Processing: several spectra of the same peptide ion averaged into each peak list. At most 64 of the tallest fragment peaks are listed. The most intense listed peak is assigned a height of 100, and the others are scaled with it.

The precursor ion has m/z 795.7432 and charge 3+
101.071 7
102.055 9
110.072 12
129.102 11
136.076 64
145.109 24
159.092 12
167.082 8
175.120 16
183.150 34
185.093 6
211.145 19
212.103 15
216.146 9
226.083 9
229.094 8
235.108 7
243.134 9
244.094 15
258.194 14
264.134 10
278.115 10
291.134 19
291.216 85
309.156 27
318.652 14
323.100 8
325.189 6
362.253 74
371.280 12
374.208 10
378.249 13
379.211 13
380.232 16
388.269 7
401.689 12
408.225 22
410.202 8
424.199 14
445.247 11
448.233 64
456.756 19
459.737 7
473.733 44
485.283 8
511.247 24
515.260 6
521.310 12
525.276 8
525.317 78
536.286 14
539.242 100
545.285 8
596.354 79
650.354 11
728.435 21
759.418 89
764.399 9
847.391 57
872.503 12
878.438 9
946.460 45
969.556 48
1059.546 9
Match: (+144.10)-AYC(+57.02)PPNVIENNPIYAYAK(+144.10)
Reliability: 0.99
Stretches of unproven order: P4-N6, E9-N11
Fragment matches: imm E = 102.055 | imm Y = 136.076 | intact tag = 145.109 | internal PI-CO = 183.150 | internal PI = 211.145 | internal PN = 212.103 | b1 = 216.146 | internal EN-H2O = 226.083 | internal NN = 229.094 | internal YA = 235.108 | internal IE = 243.134 | internal EN = 244.094 | y1 = 291.216 | internal PPN = 309.156 | internal NPI = 325.189 | y2 = 362.253 | internal PIY = 374.208 | b2 = 379.211 | internal PPNV = 408.225 | internal PIYA = 445.247 | y7++ = 485.283 | a3 = 511.247 | internal PPNVI = 521.310 | y3 = 525.317 | b3 = 539.242 | y4 = 596.354 | internal PPNVIE = 650.354 | y5 = 759.418 | b6 = 847.391 | y6 = 872.503 | b7 = 946.460 | y7 = 969.556 | b8 = 1059.546

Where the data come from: Species: Plasmodium falciparum. Fragmented using HCD.